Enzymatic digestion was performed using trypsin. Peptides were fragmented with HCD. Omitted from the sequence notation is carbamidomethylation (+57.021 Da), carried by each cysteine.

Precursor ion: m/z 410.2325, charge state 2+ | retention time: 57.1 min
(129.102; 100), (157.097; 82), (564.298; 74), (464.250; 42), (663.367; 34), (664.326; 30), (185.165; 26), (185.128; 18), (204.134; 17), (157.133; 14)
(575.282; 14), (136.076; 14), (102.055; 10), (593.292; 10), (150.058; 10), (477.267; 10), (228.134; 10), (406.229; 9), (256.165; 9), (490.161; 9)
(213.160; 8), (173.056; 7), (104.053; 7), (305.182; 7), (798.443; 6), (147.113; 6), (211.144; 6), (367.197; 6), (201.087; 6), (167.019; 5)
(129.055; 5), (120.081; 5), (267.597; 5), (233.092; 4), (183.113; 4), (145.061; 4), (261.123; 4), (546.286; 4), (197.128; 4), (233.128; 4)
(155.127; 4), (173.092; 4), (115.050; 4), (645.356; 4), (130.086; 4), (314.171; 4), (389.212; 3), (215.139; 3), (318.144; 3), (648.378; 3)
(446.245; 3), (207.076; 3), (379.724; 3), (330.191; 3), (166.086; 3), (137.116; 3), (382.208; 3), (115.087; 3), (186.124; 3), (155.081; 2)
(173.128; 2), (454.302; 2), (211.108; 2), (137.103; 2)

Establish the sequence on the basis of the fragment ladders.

The precursor appears at m/z 410.2325 with charge 2+; its neutral mass is 818.450 Da.

y ions: C-terminus first, starting mass water plus a proton (19.018):
y1 147.113: +128.095 = K
y2 204.134: +57.021 = G
y3 305.182: +101.048 = T
y4 406.229: +101.047 = T
y5 477.267: +71.038 = A
y6 564.298: +87.031 = S
y7 663.367: +99.069 = V
Step from the last y ion to MH+: 156.09 = possibly R, or G + V (order not shown)

b series (read from the N-terminus; start 1.007, a proton):
b 157.097: +156.090 = possibly R, or G + V (order not shown)
b 256.165: +99.068 = V

Partial sequence: [156.090 Da]VSATTGK.

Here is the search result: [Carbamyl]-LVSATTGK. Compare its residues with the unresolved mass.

156.090 Da is [Carbamyl]-L, whose residues add up to 156.090.
The whole peptide comes to 818.450 Da, against 818.450 measured.

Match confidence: 99%
Interpreted peaks: 129.102 a1, 130.086 y1-NH3, 147.113 y1, 155.081 internal-AT-H2O, 157.097 b1, 173.092 internal-AT, 186.124 y2-H2O, 204.134 y2, 256.165 b2, 305.182 y3, 406.229 y4, 477.267 y5, 546.286 y6-H2O, 564.298 y6, 645.356 y7-H2O, 663.367 y7